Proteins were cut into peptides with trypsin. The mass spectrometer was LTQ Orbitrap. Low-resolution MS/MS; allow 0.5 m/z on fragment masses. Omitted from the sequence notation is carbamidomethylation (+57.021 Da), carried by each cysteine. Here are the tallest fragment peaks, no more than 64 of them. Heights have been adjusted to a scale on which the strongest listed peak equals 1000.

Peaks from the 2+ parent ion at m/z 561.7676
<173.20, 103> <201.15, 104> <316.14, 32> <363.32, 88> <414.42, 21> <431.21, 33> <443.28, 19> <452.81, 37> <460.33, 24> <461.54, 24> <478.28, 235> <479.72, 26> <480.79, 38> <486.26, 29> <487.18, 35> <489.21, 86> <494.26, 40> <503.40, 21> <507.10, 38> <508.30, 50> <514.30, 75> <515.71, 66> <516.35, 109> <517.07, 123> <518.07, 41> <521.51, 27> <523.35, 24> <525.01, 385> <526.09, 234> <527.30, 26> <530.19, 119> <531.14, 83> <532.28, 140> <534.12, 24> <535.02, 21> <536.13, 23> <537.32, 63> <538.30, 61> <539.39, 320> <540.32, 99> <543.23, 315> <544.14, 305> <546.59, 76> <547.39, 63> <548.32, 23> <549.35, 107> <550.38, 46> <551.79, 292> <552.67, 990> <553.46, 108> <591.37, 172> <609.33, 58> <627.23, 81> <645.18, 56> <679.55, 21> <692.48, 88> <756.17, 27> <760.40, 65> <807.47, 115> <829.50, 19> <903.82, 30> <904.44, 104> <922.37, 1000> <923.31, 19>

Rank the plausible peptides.
  SIDDTIDSTR (confident)

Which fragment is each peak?
* 173.20 = a2
* 201.15 = b2
* 316.14 = b3
* 363.32 = y3
* 431.21 = b4
* 460.33 = y4-H2O
* 478.28 = y4
* 514.30 = b5-H2O
* 532.28 = b5
* 552.67 = precursor-H2O^2+
* 591.37 = y5
* 692.48 = y6
* 760.40 = b7
* 807.47 = y7
* 829.50 = b8-H2O
* 904.44 = y8-H2O
* 922.37 = y8
* 923.31 = y8 M+1

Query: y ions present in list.
y3, y4, y5, y6, y7 and y8.

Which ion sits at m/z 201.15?
m/z 201.15 represents b2, namely the first 2 residues (SI), charge 1+.

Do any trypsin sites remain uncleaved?
No missed cleavages.